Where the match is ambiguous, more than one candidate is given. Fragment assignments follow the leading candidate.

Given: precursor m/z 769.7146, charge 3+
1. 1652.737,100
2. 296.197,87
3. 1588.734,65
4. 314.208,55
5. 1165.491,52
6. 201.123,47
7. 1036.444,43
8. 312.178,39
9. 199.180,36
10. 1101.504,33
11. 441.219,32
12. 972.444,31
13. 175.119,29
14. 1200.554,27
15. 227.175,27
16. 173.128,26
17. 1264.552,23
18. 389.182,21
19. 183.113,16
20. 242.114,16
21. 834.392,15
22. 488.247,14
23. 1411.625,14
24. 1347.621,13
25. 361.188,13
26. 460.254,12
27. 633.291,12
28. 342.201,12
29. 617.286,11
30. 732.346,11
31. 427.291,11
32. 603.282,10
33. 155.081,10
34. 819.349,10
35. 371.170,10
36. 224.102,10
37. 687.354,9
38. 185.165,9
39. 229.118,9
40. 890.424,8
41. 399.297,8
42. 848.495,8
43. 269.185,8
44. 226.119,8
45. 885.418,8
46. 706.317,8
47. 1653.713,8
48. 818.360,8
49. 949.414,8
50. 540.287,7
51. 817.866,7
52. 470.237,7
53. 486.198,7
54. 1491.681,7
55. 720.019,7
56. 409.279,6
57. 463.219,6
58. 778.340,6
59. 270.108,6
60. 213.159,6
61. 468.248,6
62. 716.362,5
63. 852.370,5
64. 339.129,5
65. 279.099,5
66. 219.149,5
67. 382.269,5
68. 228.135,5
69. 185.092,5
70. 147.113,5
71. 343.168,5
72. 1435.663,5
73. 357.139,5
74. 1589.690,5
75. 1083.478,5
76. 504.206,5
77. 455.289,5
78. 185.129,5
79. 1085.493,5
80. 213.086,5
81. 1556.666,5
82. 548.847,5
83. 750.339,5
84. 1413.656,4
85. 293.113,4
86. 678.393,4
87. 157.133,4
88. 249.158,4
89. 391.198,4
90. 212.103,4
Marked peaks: 155.081 PG internal, 173.128 a2, 175.119 y1, 183.113 b2-H2O, 185.092 DP-CO internal, 199.180 LL-CO internal, 201.123 b2, 213.086 DP internal, 224.102 PGS-H2O internal, 227.175 LL internal, 229.118 LD internal, 242.114 PGS internal, 270.108 DPG internal, 296.197 b3-H2O, 312.178 y2, 314.208 b3, 342.201 LLD internal, 357.139 DPGS internal, 389.182 PGSF internal, 391.198 GSFV internal, 399.297 a4, 409.279 b4-H2O, 427.291 b4, 441.219 y3, 463.219 SFVE internal, 488.247 PGSFV internal, 540.287 y4, 687.354 y5, 706.317 y11++, 778.340 y13++, 817.866 y14-H2O++, 818.360 y14-NH3++, 834.392 y6, 885.418 y7-CH4SO, 949.414 y7, 972.444 y8-CH4SO, 1036.444 y8, 1165.491 y9, 1200.554 y10-CH4SO, 1264.552 y10, 1347.621 y11-CH4SO, 1411.625 y11, 1491.681 y13-CH4SO, 1588.734 y14-CH4SO, 1652.737 y14
Proposed sequence: ISLLLDPGSFVESDM(ox)FVEHR [99%]
Modifications: oxidation on M15
Molecular formula: C103H159N25O33S
Error: -1.4 ppm
Explained intensity: 75%
Bond coverage: 16 of 19
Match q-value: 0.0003
Source protein: Propionyl-CoA carboxylase beta chain, mitochondrial (PCCB, P05166)
Protein positions: 70-89
Residues whose order the peaks leave open: I1-S2, L5-D6, G8-S9

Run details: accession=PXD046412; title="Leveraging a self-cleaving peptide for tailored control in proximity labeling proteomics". Source organism: Homo sapiens. The study tests a T2A self-cleaving peptide and a non-cleavable mutant as matched controls for TurboID proximity labeling, so that the protein of interest is present in both experimental and control setups. It is applied to find interactors of the glucocorticoid receptor and the SARS-CoV-2 nucleocapsid and NSP7 proteins in doxycycline-inducible human cells. The sample: material: cells; extract: streptavidin pull-down of biotinylated proteins. Enzyme used for proteolysis: trypsin. Spectrometer: Q Exactive HF. Fragments with a clear isotope pattern were recalculated as singly charged ions.